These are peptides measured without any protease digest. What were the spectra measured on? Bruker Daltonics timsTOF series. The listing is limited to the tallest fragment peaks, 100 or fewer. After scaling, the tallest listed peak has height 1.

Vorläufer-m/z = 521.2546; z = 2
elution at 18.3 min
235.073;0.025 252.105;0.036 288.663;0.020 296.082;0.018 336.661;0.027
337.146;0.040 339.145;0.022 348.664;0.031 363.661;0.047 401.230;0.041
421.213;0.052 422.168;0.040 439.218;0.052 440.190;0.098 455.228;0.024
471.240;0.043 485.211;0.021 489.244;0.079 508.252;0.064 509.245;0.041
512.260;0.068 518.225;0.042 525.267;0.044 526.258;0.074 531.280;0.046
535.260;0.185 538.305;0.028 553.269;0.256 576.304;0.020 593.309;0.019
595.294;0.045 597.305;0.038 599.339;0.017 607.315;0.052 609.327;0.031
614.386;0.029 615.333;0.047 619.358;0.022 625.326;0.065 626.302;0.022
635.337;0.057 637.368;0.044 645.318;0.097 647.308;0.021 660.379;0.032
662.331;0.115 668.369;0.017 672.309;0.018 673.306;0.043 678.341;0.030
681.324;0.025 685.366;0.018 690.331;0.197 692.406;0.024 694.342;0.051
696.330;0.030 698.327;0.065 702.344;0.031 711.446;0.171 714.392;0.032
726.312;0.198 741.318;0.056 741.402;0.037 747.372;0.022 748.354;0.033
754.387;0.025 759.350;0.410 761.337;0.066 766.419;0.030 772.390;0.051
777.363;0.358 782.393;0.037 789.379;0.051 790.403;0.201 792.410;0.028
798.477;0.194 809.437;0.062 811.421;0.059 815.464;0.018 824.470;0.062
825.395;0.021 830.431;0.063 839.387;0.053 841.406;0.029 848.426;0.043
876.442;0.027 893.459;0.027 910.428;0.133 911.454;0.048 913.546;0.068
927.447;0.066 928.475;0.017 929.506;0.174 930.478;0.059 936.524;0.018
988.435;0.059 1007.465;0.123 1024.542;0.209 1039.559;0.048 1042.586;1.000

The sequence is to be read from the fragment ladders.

The precursor appears at m/z 521.2546 with charge 2+; its neutral mass is 1040.495 Da.

y ladder, read from the C-terminal end, beginning with water plus a proton (19.018):
y ion 489.244: +470.226 = a gap that this step does not resolve
y ion 790.403: +301.159 = a gap that this step does not resolve
y ion 927.447: +137.044 = H
The last y ion falls 114.05 short of MH+, which corresponds to N

b series, reading in from the N-terminus, initial value a proton (1.007):
b2 252.105: +251.098 = perhaps H + N (order unknown)
b3 339.145: +87.040 = S
b4 440.190: +101.045 = T
b5 553.269: +113.079 = L/I
b6 690.331: +137.062 = H
b7 777.363: +87.032 = S
b8 876.442: +99.079 = V
Difference between MH+ less water and the last b ion: 147.05 = F

Result: NHSTLHSVF, 1040.504 Da (calculated). Telling L from I takes more than these masses.

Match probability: 0.99
Peaks accounted for: y_4 at 489.24, y_7 at 790.40, y_8 at 927.45, b_2 at 252.11, b_3 at 339.15, b_4 at 440.19, b_5 at 553.27, b_6 at 690.33, b_7 at 777.36, b_8 at 876.44, y_4-H2O at 471.24, y_6-H2O at 685.37, y_7-H2O at 772.39, y_8-H2O²⁺ at 455.23, b_4-H2O at 422.17, b_5-H2O at 535.26, b_6-H2O at 672.31, b_6-NH3 at 673.31, b_6-H2O²⁺ at 336.66, b_6-NH3²⁺ at 337.15, b_7-H2O at 759.35, a_6 at 662.33, a_8 at 848.43, p-H2O²⁺ at 512.26